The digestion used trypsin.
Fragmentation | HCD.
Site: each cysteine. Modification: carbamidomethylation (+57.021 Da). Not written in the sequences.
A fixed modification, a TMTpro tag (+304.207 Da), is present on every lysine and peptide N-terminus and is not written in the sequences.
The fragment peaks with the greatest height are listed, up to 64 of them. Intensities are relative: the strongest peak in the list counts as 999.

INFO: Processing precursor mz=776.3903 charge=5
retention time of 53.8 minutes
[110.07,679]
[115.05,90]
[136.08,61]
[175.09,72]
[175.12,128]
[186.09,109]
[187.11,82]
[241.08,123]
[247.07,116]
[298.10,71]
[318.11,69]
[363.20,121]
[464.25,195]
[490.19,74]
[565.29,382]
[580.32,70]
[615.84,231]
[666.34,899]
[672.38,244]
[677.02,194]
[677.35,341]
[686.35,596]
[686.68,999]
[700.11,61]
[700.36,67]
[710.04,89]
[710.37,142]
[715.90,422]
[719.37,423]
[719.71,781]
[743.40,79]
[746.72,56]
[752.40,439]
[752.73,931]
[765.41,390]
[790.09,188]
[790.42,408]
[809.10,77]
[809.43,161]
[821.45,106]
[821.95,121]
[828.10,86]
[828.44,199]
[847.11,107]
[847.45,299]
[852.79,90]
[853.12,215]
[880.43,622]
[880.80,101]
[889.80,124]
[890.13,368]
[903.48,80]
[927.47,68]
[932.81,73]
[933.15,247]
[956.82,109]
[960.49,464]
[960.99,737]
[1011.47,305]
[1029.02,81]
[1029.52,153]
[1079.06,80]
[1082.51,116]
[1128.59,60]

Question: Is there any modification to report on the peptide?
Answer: No, there is none to report.

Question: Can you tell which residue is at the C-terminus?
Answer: R (arginine).

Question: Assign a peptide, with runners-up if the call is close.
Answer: TERPVNSAALSPNYDHVVLGGGQEAMDVTTTSTR
Reliability: 99%
Competing matches: n/a

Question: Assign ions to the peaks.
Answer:
- 686.68: b16 3+ isotope
- 752.73: b18 3+ isotope
- 666.34: y6
- 719.71: b17 3+ isotope
- 960.99: b15 2+ isotope
- 110.07: immonium H
- 880.43: y8
- 686.35: b16 3+
- 960.49: b15 2+
- 752.40: b18 3+
- 719.37: b17 3+
- 715.90: b11 2+
- 790.42: b19 3+ isotope
- 765.41: y7
- 565.29: y5
- 890.13: b23 3+ isotope
- 1011.47: y9
- 847.45: b22 3+ isotope
- 672.38: b10 2+
- 615.84: b9 2+
- 828.44: b21 3+ isotope
- 464.25: y4
- 790.09: b19 3+
- 809.43: b20 3+ isotope
- 1029.52: b16 2+ isotope
- 175.12: y1
- 889.80: b23 3+
- 363.20: y3
- 821.95: b13 2+ isotope
- 1082.51: y10
- 247.07: MD internal
- 186.09: GQ internal
- 847.11: b22 3+
- 821.45: b13 2+
- 115.05: GG internal
- 828.10: b21 3+
- 1029.02: b16 2+
- 809.10: b20 3+
- 490.19: PNYD internal
- 932.81: b24 3+
- 580.32: b8 2+
- 318.11: AMD internal
- 136.08: immonium Y

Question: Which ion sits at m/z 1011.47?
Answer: m/z 1011.47, ion y9, the last 9 residues (MDVTTTSTR), charge 1+.

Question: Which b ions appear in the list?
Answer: b8, b9, b10, b11, b13, b15, b16, b17, b18, b19, b20, b21, b22, b23 and b24.

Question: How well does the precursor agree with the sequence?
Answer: Calculation gives m/z 776.3920, hence an error of -2.2 ppm.